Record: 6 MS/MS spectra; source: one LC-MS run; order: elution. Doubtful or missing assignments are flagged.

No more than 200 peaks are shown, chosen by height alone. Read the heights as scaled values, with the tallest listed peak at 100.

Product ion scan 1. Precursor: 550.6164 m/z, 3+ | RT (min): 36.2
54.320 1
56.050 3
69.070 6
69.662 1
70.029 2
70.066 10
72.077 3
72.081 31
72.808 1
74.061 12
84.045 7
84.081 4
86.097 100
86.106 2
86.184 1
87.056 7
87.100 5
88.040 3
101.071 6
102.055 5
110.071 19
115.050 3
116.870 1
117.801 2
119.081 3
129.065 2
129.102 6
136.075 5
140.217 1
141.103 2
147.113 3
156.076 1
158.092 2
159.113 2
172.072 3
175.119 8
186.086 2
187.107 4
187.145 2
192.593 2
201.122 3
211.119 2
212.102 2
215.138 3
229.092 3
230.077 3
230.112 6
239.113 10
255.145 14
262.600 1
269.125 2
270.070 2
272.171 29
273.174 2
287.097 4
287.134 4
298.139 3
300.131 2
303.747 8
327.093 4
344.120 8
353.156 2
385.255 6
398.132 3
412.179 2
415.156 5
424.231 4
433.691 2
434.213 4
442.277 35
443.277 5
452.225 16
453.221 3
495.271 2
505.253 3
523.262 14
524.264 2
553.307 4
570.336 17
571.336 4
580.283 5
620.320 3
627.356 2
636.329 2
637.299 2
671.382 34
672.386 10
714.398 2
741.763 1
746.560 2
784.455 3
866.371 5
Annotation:
y1+: 175.119
y2+: 272.171
y3+: 385.255
y4+: 442.277
y5+: 570.336
y6+: 671.382
b2+: 239.113
b4+: 353.156
b5+: 452.225
b6+: 523.262
b7+: 580.283
b8+: 637.299
b10+: 866.371
b10++: 433.691
y1-NH3+: 158.092
y2-NH3+: 255.145
y5-NH3+: 553.307
b5-H2O+: 434.213
b6-H2O+: 505.253
a2+: 211.119
a5+: 424.231
internal-GG: 115.050
internal-AG: 129.065
internal-GN: 172.072
internal-QG: 186.086
internal-IT-CO: 187.145
internal-TQ-H2O: 212.102
internal-IT: 215.138
internal-GGN: 229.092
internal-ND: 230.077
internal-TQ: 230.112
internal-TQG-H2O: 269.125
internal-GND: 287.097
internal-TQG: 287.134
internal-AGGN: 300.131
internal-GGND: 344.120
immonium P: 70.066
immonium V: 72.081
immonium T: 74.061
immonium Q-NH3: 84.045
immonium L/I: 86.097
immonium N: 87.056
immonium D: 88.040
immonium Q: 101.071
immonium H: 110.071
y2+ 13C: 273.174
y4+ 13C: 443.277
b6+ 13C: 524.264
y5+ 13C: 571.336
y6+ 13C: 672.386
First choice: HTGGVAGGNDITQGLPR (0.99)
Chemical formula: C68H112N24O24

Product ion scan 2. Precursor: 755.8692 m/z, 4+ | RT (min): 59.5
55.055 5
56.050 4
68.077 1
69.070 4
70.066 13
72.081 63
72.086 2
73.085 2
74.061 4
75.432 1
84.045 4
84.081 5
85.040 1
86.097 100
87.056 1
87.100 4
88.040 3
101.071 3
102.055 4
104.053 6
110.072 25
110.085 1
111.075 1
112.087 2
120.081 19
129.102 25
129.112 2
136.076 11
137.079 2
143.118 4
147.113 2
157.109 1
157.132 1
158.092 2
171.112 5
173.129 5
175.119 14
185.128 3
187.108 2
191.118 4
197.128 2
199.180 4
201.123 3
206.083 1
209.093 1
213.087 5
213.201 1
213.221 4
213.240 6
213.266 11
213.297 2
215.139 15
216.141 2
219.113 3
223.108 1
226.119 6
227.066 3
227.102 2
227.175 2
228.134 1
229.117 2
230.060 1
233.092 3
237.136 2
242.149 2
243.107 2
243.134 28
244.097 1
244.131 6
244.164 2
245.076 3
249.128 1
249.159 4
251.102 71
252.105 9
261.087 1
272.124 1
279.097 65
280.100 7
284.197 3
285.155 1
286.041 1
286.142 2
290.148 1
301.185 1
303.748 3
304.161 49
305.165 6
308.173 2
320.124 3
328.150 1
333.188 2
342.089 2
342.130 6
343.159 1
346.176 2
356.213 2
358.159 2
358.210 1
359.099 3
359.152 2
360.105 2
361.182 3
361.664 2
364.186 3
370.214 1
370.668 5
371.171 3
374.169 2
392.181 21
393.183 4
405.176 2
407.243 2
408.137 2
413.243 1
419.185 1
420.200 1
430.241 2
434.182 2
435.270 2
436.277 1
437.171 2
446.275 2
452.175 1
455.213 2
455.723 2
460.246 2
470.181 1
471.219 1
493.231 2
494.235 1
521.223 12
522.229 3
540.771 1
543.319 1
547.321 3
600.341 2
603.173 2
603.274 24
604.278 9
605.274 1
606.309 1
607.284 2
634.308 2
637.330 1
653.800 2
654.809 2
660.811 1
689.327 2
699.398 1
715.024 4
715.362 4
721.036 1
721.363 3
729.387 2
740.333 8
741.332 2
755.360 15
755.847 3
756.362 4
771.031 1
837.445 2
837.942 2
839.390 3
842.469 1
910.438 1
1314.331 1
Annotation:
y1+: 175.119
y2+: 304.161
y3+: 419.185
y5+: 603.274
y6+: 740.333
y6++: 370.668
y7+: 839.390
y7++: 420.200
y8+: 910.438
y8++: 455.723
y10++: 540.771
b2+: 279.097
b3+: 392.181
b4+: 521.223
b5+: 634.308
y1-H2O+: 157.109
y1-NH3+: 158.092
y6-H2O++: 361.664
b2-H2O+: 261.087
b3-H2O+: 374.169
a1+: 88.040
a2+: 251.102
a3+: 364.186
a4+: 493.231
a5+: 606.309
internal-VA-CO: 143.118
internal-IA-CO: 157.132
internal-VA: 171.112
internal-IA: 185.128
internal-PE-H2O: 209.093
internal-IE-CO: 215.139
internal-DE-H2O: 227.066
internal-PE: 227.102
internal-VH: 237.136
internal-AVA: 242.149
internal-IE: 243.134
internal-DE: 245.076
internal-GDV: 272.124
internal-DVA: 286.142
internal-AVH: 308.173
internal-FGD: 320.124
internal-PET: 328.150
internal-GDVA: 343.159
internal-ATTR: 430.241
immonium P: 70.066
immonium V: 72.081
immonium T: 74.061
immonium E-H2O: 84.045
immonium L/I: 86.097
immonium E: 102.055
immonium M: 104.053
immonium H: 110.072
immonium R-NH3: 112.087
immonium F: 120.081
immonium R: 129.112
immonium Y: 136.076
immonium V 13C: 73.085
immonium L/I 13C: 87.100
immonium H 13C: 111.075
immonium Y 13C: 137.079
internal-IE-CO 13C: 216.141
a2+ 13C: 252.105
b2+ 13C: 280.100
y2+ 13C: 305.165
y6++ 13C: 371.171
b3+ 13C: 393.183
a4+ 13C: 494.235
b4+ 13C: 522.229
y5+ 13C: 604.278
y6+ 13C: 741.332
First choice: DYIEIATTRPETMFGDVAVAVHPSDER via the M+1 peak (0.90)
Chemical formula: C131H203N35O45S

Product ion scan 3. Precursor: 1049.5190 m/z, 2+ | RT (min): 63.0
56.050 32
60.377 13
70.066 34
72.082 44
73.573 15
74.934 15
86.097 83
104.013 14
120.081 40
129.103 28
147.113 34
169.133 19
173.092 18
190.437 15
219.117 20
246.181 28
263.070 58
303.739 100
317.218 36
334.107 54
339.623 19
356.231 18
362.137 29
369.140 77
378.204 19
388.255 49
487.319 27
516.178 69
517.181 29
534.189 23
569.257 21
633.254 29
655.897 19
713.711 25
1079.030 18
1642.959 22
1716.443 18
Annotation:
y1+: 147.113
y2+: 246.181
y3+: 317.218
y4+: 388.255
y5+: 487.319
b5+: 534.189
b6+: 633.254
y1-H2O+: 129.103
b4-H2O+: 369.140
b5-H2O+: 516.178
b6-CH4SO+: 569.257
a2+: 173.092
internal-DM(+15.99): 263.070
internal-ADM(+15.99): 334.107
internal-DM(+15.99)V: 362.137
immonium V: 72.082
immonium L/I: 86.097
immonium F: 120.081
b5-H2O+ 13C: 517.181
First choice: EAADM(+15.99)VLADDNFSTIVAAVK via the M+2 peak (0.90)
Chemical formula: C90H146N22O33S

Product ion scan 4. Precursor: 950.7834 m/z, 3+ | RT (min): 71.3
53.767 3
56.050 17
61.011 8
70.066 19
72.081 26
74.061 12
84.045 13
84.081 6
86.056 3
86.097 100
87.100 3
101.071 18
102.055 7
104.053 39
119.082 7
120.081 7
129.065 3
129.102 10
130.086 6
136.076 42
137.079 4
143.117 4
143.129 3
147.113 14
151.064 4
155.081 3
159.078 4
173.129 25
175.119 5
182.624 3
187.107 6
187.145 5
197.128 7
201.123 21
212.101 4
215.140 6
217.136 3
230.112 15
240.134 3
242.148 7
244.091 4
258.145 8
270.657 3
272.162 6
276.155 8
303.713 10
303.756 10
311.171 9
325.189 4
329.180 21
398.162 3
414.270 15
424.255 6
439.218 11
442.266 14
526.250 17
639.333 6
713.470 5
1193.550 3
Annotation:
y1+: 147.113
y1++: 74.061
y2+: 276.155
y3+: 439.218
y4+: 526.250
y5+: 639.333
b2+: 201.123
b3+: 272.162
b4+: 329.180
b5+: 442.266
y1-H2O+: 129.102
y1-NH3+: 130.086
y2-H2O+: 258.145
b4-H2O+: 311.171
b5-H2O+: 424.255
a2+: 173.129
a5+: 414.270
internal-AG: 129.065
internal-GT: 159.078
internal-LT-CO: 187.145
internal-LT-H2O: 197.128
internal-TQ-H2O: 212.101
internal-LT: 215.140
internal-TQ: 230.112
internal-LAG: 242.148
immonium V: 72.081
immonium E-H2O: 84.045
immonium K-NH3: 84.081
immonium L/I: 86.097
immonium Q: 101.071
immonium E: 102.055
immonium M: 104.053
immonium Y: 136.076
immonium L/I 13C: 87.100
immonium Y 13C: 137.079
First choice: SLAGIVNGTTNYMLTQMADNDLSYEK via the M+1 peak (0.80) / SLAGIVN(+0.98)GTTNYMLTQMADNDLSYEK (0.05)

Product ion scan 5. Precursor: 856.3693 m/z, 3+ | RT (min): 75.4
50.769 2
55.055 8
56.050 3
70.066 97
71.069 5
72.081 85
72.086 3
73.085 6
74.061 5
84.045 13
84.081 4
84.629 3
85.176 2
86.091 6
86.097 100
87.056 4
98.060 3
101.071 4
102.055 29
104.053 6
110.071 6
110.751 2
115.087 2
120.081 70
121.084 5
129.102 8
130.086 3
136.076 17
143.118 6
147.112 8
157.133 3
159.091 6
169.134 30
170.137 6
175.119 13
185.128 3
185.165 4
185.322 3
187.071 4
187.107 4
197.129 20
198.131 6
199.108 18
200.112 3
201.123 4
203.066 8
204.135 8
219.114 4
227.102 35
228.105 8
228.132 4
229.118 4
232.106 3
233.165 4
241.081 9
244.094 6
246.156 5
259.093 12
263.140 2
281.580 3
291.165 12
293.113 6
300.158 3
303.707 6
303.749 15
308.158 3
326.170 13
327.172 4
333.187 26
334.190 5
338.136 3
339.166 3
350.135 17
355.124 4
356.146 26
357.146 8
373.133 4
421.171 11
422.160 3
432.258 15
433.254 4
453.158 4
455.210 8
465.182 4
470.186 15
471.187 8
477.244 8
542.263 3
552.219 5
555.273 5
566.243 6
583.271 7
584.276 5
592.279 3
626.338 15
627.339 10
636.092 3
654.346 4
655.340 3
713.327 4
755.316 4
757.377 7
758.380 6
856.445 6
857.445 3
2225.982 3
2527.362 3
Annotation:
y1+: 147.112
y1++: 74.061
y2+: 204.135
y3+: 291.165
y4+: 477.244
y5+: 592.279
b2+: 203.066
b3+: 350.135
b4+: 421.171
b5+: 552.219
y1-H2O+: 129.102
y1-NH3+: 130.086
y2-NH3+: 187.107
internal-DFAM: 465.182
immonium V: 72.081
immonium E-H2O: 84.045
immonium K-NH3: 84.081
immonium L/I: 86.097
immonium N: 87.056
immonium E: 102.055
immonium M: 104.053
immonium F: 120.081
immonium Y: 136.076
immonium W: 159.091
immonium V 13C: 73.085
immonium F 13C: 121.084
First choice: SDFAMDVYEEEVGLFNEDWSGK (0.90)
Chemical formula: C114H159N25O41S

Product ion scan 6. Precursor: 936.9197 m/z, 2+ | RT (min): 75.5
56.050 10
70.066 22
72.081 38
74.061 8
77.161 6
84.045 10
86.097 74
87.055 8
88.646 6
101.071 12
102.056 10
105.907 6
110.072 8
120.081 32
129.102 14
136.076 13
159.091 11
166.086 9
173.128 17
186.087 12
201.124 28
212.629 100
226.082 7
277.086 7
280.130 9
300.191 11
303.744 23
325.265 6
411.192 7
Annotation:
y1+: 166.086
y2+: 280.130
b2+: 201.124
b3+: 300.191
a1+: 74.061
a2+: 173.128
immonium P: 70.066
immonium V: 72.081
immonium E-H2O: 84.045
immonium N: 87.055
immonium E: 102.056
immonium F: 120.081
immonium W: 159.091
First choice: TVVWNGPMGVFEM(+15.99)ENF (0.25) / TVVWNGPM(+15.99)GVFEMENF (0.20)

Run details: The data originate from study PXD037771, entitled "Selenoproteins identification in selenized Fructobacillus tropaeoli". The sample derives from Fructobacillus tropaeoli. Conditions of this sample: strain: CRL 2034; material: cell-free extract; medium: MRSf; time: 24 h growth; extract: size-exclusion chromatography selenium peak fraction, trypsin digest. Protein digestion was performed with trypsin. Which instrument and fragmentation? Q Exactive HF and HCD.